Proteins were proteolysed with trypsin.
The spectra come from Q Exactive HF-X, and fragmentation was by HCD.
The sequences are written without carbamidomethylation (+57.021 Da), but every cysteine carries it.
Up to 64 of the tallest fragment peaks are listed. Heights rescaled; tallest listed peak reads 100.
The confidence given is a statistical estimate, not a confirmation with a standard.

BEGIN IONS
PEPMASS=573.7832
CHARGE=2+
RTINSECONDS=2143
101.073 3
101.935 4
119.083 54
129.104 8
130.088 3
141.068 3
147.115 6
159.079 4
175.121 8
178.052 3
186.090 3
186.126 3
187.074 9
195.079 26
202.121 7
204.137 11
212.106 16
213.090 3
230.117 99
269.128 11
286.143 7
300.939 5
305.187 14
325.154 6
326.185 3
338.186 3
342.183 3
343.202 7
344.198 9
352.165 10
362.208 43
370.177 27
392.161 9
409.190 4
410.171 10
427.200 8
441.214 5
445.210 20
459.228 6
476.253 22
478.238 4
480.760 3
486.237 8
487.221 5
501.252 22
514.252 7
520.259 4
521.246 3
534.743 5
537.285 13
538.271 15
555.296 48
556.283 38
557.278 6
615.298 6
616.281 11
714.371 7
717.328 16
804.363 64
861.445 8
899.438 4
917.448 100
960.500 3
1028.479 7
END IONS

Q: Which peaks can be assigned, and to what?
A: 175.121: y(1), 338.186: y(2), 501.252: y(3), 616.281: y(4), 717.328: y(5), 804.363: y(6), 917.448: y(7), 459.228: y(7)^2, 230.117: b(2), 343.202: b(3), 899.438: y(7)-H2O, 1028.479: y(8)-NH3, 212.106: b(2)-H2O, 213.090: b(2)-NH3, 514.252: b(5)-NH3, 202.121: a(2), 101.073: imm. Q

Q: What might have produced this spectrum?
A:
* TQLSTDYYR (confidence 99%)

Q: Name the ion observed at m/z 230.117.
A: Ion b(2) is the peak at m/z 230.117: the first 2 residues (TQ), charge 1+.

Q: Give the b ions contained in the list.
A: b2 and b3.